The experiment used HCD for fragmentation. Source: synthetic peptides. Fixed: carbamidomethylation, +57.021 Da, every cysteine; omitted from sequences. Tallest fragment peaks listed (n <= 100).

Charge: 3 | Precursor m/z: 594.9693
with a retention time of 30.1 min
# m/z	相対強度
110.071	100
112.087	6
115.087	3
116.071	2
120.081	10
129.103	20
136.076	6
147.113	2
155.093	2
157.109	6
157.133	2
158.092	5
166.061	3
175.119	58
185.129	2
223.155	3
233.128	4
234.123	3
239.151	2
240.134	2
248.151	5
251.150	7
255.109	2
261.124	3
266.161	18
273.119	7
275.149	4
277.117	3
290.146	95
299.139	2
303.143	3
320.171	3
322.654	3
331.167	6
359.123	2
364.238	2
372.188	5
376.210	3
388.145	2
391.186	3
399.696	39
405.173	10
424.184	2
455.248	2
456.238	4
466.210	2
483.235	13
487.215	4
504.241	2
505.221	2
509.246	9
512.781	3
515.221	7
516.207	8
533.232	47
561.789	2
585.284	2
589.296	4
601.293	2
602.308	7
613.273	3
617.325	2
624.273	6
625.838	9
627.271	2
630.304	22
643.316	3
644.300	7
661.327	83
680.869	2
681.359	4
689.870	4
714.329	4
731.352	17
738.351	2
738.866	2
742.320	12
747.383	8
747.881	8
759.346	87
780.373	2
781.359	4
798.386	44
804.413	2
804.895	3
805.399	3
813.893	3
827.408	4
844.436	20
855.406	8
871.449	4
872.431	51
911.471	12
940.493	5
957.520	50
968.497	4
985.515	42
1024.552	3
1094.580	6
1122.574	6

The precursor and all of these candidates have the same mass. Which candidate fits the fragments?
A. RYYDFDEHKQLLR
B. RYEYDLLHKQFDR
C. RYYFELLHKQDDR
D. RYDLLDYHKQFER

Select C (RYYFELLHKQDDR). In terms of matched b and y ions, the counts are 5 for A, 6 for B, 25 for C and 6 for D.

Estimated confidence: confident
Fragment assignments:
y1	175.119
y2	290.146
y3	405.173
y4	533.232
y5	661.327
y5^2	331.167
y6	798.386
y6^2	399.696
y7	911.471
y7^2	456.238
y8	1024.552
y8^2	512.781
y12^2	813.893
b2	320.171
b3	483.235
b4	630.304
b5	759.346
b6	872.431
b7	985.515
b8	1122.574
b8^2	561.789
b9^2	625.838
b10^2	689.870
b11^2	747.383
b12^2	804.895
y1-H2O	157.109
y1-NH3	158.092
y2-NH3	273.119
y3-NH3	388.145
y4-H2O	515.221
y4-NH3	516.207
y5-H2O	643.316
y5-NH3	644.300
y5-NH3^2	322.654
y6-H2O	780.373
y6-NH3	781.359
y6-NH3^2	391.186
b2-NH3	303.143
b3-NH3	466.210
b4-NH3	613.273
b5-NH3	742.320
b6-NH3	855.406
b7-NH3	968.497
b9-NH3^2	617.325
b10-H2O^2	680.869
b10-NH3^2	681.359
b11-NH3^2	738.866
a4	602.308
a5	731.352
a6	844.436
a7	957.520
a8	1094.580
p-NH3^3	589.296
int. LH-CO	223.155
int. LH	251.150
int. HK	266.161
int. FE	277.117
int. LLH	364.238
int. KQD	372.188
int. KQDD	487.215
int. HKQD	509.246
immonium H	110.071
immonium R-NH3	112.087
immonium F	120.081
immonium Y	136.076
b11^2 13C	747.881
b12^2 13C	805.399